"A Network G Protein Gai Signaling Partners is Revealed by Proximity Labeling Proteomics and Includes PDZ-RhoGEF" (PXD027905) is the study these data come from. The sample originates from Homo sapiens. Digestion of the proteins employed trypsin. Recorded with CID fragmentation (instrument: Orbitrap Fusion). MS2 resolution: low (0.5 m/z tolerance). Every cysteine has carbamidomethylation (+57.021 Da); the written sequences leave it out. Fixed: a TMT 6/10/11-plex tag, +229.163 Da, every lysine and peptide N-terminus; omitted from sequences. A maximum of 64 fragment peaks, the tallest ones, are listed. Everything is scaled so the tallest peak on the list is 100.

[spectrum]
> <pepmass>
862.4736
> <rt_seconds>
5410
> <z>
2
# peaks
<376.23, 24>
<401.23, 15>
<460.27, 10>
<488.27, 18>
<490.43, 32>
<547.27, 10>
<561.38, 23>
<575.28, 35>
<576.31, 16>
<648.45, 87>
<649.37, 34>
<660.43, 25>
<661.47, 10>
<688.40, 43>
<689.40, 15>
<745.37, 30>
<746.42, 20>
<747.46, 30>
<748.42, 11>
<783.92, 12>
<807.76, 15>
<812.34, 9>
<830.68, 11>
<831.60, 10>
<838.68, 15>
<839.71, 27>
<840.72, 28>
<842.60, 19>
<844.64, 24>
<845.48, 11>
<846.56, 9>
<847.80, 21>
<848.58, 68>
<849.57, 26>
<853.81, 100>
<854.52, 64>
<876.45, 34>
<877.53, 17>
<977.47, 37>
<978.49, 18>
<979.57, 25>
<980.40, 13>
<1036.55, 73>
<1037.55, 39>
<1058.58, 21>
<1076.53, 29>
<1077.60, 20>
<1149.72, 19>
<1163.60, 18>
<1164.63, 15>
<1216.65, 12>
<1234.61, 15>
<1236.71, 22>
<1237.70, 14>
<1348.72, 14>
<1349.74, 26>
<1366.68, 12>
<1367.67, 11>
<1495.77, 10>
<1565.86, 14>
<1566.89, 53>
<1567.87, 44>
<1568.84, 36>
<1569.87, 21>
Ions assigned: 376.23: y1+, 561.38: y3+, 648.45: y4+, 747.46: y5+, 848.58: y6+, 979.57: y7+, 1036.55: y8+, 1149.72: y9+, 1236.71: y10+, 401.23: b2+, 488.27: b3+, 575.28: b4+, 688.40: b5+, 745.37: b6+, 876.45: b7+, 977.47: b8+, 1076.53: b9+, 1163.60: b10+, 1234.61: b11+, 1348.72: b12+, 1058.58: b9-H2O+, 1216.65: b11-H2O+, 460.27: a3+, 547.27: a4+, 660.43: a5+, 490.43: y2+ or y7++, 853.81: prec-H2O++, 576.31: b4+ 13C, 649.37: y4+ 13C, 689.40: b5+ 13C, 748.42: y5+ 13C, 849.57: y6+ 13C, 877.53: b7+ 13C, 978.49: b8+ 13C, 980.40: y7+ 13C, 1037.55: y8+ 13C, 1077.60: b9+ 13C, 1164.63: b10+ 13C, 1237.70: y10+ 13C
Likeliest peptide: GNSSLGMTVSANK
Assignment confidence: 99%
Modified residues: only the fixed ones; Elemental formula: C66[13C]8H128N18[15N]2O24S; Share of listed intensity explained: 67%; Backbone bonds with an ion: 11 of 12; From protein: Multiple PDZ domain protein (MPDZ, O75970); Residues: 1014-1026; Measured neutral mass: 1722.933 Da; Order not shown by the fragments: G1-N2